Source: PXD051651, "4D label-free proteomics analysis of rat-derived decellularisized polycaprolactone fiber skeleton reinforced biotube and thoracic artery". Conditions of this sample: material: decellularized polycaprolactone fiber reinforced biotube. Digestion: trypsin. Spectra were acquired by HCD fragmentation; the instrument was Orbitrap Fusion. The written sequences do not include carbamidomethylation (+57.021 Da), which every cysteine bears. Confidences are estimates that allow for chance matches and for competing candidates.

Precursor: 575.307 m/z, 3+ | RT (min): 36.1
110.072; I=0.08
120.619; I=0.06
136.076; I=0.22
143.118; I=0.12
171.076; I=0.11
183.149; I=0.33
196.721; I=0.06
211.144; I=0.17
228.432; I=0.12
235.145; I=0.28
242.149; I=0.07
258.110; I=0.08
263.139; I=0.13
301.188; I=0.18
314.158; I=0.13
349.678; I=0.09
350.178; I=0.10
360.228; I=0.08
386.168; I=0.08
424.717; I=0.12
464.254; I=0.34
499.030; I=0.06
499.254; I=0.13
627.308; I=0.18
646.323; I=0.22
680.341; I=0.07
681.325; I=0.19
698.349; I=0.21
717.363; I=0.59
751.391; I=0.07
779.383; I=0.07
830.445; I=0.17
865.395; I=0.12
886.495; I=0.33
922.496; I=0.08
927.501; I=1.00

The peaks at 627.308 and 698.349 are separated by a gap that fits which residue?
For a gap of 71.041, the match is alanine (A), with residue mass 71.037.

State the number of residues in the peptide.
Peptide length = 16 residues.

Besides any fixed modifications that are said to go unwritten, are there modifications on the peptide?
None to report.

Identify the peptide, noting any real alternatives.
  QEQIQAVPIANSQAAR (0.99)

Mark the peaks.
183.149	int(PI-CO)
211.144	int(PI)
242.149	int(QI)
258.110	b2
350.178	y7-H2O++
386.168	b3
464.254	y9++
499.254	b4
627.308	b5
646.323	y6
680.341	b6-H2O
681.325	b6-NH3
698.349	b6
717.363	y7
830.445	y8
927.501	y9

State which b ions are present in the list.
b2, b3, b4, b5 and b6.

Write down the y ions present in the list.
y6, y7, y8 and y9.

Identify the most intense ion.
m/z 927.501 = y9; the last 9 residues (PIANSQAAR), charge 1+.

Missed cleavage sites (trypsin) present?
Missed sites: 0.